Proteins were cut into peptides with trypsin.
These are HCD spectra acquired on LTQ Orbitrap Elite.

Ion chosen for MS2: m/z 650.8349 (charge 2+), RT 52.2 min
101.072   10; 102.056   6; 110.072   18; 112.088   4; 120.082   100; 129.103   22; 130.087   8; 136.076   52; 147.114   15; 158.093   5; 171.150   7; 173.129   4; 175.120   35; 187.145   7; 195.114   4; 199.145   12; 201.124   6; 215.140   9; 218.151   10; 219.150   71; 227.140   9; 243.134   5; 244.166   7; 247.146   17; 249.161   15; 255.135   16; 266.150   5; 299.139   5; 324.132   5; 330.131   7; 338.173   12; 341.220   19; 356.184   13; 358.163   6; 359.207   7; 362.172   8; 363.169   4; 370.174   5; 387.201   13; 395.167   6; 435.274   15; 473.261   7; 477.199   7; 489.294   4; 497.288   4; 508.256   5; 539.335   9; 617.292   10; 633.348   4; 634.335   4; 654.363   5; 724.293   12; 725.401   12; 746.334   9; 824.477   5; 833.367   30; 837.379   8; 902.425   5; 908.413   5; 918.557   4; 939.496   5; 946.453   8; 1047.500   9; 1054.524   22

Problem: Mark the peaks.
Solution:
- 147.114: y(1)
- 218.151: y(2)
- 539.335: y(5)
- 654.363: y(6)
- 725.401: y(7)
- 824.477: y(8)
- 939.496: y(9)
- 1054.524: y(10)
- 247.146: b(2)
- 362.172: b(3)
- 477.199: b(4)
- 129.103: y(1)-H2O
- 130.087: y(1)-NH3
- 201.124: y(2)-NH3
- 219.150: a(2)
- 324.132: int. ADH
- 330.131: int. VDD
- 395.167: int. ADHA
- 110.072: Imm-H
- 120.082: Imm-F

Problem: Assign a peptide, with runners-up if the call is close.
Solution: FVDDVADHAIAK
Confidence: 99%